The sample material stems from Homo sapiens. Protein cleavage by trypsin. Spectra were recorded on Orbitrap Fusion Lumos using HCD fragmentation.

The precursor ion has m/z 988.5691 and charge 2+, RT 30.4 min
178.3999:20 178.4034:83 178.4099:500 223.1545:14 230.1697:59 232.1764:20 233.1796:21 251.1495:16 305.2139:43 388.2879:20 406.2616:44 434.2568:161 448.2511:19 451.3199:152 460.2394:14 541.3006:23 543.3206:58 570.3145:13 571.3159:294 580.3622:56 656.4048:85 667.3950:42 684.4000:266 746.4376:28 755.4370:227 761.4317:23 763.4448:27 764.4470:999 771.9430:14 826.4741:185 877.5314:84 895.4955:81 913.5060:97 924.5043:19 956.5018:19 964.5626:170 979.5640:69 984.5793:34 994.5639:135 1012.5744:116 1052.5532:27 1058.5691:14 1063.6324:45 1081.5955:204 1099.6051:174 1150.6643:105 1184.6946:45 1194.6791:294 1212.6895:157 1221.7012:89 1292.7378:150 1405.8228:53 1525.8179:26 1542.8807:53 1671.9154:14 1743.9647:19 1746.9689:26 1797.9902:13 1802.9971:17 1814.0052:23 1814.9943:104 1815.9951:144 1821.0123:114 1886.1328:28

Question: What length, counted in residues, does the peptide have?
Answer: 13 residues long.

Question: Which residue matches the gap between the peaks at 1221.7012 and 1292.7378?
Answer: Gap: 71.0366 | Match: alanine (A) | Residue mass: 71.0371

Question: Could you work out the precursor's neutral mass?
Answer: By the relation M = (m/z − 1.00728) × 2, M is 1975.124 Da.

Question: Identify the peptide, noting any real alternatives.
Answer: (tmtpro)-EHIAASVSIPSEK(tmtpro)
Certainty: almost certain
Other contenders: -

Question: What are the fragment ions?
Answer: 764.4470 [y4] | 1194.6791 [b9-H2O] | 571.3159 [b2] | 684.4000 [b3] | 755.4370 [b4] | 1081.5955 [b8-H2O] | 826.4741 [b5] | 1099.6051 [b8] | 964.5626 [y6] | 434.2568 [b1] | 1212.6895 [b9] | 451.3199 [y1] | 1292.7378 [y10] | 994.5639 [b7-H2O] | 1012.5744 [b7] | 1150.6643 [y8] | 913.5060 [b6] | 1221.7012 [y9] | 656.4048 [a3] | 877.5314 [y5] | 895.4955 [b6-H2O] | 979.5640 [p-H2O^2] | 543.3206 [a2] | 580.3622 [y2] | 1542.8807 [y12] | 1405.8228 [y11] | 1184.6946 [a9] | 1063.6324 [y7] | 406.2616 [a1] | 305.2139 [whole tag] | 667.3950 [y3] | 984.5793 [a7] | 746.4376 [y4-H2O] | 1525.8179 [b12] | 541.3006 [b8-H2O^2] | 448.2511 [b6-H2O^2] | 251.1495 [int(HI)] | 223.1545 [int(HI-CO)] | 771.9430 [y12^2]

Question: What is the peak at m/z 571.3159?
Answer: m/z 571.3159 is labelled b2, which refers to the first 2 residues (EH), charge 1+.